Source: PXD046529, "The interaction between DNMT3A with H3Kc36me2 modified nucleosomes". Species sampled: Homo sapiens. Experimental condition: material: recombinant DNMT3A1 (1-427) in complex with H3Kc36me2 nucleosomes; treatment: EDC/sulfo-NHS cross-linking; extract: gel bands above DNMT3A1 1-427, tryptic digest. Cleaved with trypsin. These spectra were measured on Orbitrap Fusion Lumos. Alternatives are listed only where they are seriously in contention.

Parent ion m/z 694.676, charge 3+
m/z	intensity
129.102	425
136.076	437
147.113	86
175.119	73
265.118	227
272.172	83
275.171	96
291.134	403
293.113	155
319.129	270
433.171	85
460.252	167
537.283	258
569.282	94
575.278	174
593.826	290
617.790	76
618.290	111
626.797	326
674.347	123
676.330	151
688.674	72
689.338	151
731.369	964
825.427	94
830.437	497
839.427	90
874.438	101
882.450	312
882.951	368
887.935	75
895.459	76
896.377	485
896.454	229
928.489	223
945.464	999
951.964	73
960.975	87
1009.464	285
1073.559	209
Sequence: [Delta:H(2)C(2)]-YENGKYDIKDVGVDNAGAK
Probability correct: 75%
Neutral mass: 2081.006 Da
Fragment annotation: y1-H2O at 129.102 | immonium Y at 136.076 | y1 at 147.113 | y3 at 275.171 | a2 at 291.134 | b2 at 319.129 | b3 at 433.171 | y5 at 460.252 | y11^2+ at 537.283 | b9^2+ at 569.282 | y6 at 575.278 | y12^2+ at 593.826 | b10-H2O^2+ at 617.790 | b5 at 618.290 | b10^2+ at 626.797 | y7 at 674.347 | b11^2+ at 676.330 | parent-H2O^3+ at 688.674 | y8 at 731.369 | y16^2+ at 825.427 | y9 at 830.437 | y17^2+ at 882.450 | y17^2+ iso1 at 882.951 | b7 at 896.377 | y10 at 945.464 | b8 at 1009.464 | y11 at 1073.559